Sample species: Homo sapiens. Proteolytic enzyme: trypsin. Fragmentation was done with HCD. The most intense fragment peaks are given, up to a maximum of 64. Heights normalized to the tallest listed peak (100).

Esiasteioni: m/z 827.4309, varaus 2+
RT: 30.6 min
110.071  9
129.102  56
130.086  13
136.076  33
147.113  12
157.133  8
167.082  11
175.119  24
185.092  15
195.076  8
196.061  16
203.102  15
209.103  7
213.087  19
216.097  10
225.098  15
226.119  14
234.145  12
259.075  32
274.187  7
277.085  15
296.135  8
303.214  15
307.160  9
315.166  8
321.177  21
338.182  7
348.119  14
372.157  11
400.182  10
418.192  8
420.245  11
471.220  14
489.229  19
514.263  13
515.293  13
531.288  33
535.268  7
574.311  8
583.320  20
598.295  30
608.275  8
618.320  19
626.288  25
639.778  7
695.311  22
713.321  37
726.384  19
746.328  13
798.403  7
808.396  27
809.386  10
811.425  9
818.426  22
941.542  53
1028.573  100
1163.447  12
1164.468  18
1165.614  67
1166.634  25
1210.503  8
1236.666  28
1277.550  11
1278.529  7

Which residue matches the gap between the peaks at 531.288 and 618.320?
Gap 87.032: serine (S), residue mass 87.032.

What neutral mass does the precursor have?
1652.847 Da; that is (m/z − 1.00728) times 2.

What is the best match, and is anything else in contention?
1) TTSQAHSLPLSPASTR (prob. 99%)

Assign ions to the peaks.
y10 = 1028.57, y9 = 941.54, b7 = 713.32, y5 = 531.29, a6 = 598.30, y12 = 1236.67, b8-H2O = 808.40, b6 = 626.29, y1 = 175.12, b7-H2O = 695.31, precursor-H2O^2 = 818.43, y11^2 = 583.32, y14^2 = 726.38, y6 = 618.32, b5 = 489.23, b2 = 203.10, b2-H2O = 185.09, internal HS = 225.10, b5-H2O = 471.22, y5-NH3 = 514.26, b4-H2O = 400.18, internal SQ = 216.10, Imm-H = 110.07, y8-NH3 = 811.43, y11-H2O^2 = 574.31, b6-H2O = 608.28, internal AHS = 296.14, b4 = 418.19, internal HSL = 338.18, internal AH = 209.10

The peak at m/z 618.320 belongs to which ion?
The ion at m/z 618.320 is y6, corresponding to the last 6 residues (SPASTR), charge 1+.